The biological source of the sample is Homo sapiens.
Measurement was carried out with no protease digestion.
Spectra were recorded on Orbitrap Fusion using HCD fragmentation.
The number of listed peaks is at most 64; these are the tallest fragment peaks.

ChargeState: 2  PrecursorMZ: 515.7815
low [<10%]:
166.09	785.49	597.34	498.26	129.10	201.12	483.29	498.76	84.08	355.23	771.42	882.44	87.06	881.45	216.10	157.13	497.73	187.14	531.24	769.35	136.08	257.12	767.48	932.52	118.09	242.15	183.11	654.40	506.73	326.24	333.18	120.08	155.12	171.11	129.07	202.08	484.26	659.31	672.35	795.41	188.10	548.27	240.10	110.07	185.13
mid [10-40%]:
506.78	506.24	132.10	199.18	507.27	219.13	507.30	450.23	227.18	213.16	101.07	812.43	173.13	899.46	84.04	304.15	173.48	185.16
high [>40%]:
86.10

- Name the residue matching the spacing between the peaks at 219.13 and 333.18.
  The spacing comes out at 114.05. That corresponds to asparagine (N), residue mass 114.04.

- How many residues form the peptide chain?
  The peptide is 9 residues long.

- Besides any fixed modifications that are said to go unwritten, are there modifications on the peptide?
  None.

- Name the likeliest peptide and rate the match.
  ILQQNTNSL
Conf.: confident

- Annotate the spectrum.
  y1 +L: 132.10
y2 +S: 219.13
y3 +N: 333.18
y5 +NT: 548.27
b2 +IL: 227.18
b3 +Q: 355.23
b4 +Q: 483.29
b5 +N: 597.34
b7 +TN: 812.43
b8 +S: 899.46
y2-H2O: 201.12
y5-NH3: 531.24
y6-NH3: 659.31
b7-NH3: 795.41
b8-H2O: 881.45
b8-NH3: 882.44
a2: 199.18
precursor-H2O^2: 506.78
precursor-NH3^2: 507.27
int NT-CO: 188.10
int NS: 202.08
int NT: 216.10
int LQ: 242.15
int QQ: 257.12
immonium Q-NH3: 84.04
immonium L/I: 86.10
immonium N: 87.06
immonium Q: 101.07

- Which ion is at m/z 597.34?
  The ion b5 accounts for m/z 597.34: the first 5 residues (ILQQN), charge 1+.

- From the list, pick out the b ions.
  b2, b3, b4, b5, b7 and b8.

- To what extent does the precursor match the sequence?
  That is an error of +2.9 ppm, since the calculated m/z is 515.7800.

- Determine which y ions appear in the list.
  y1, y2, y3 and y5.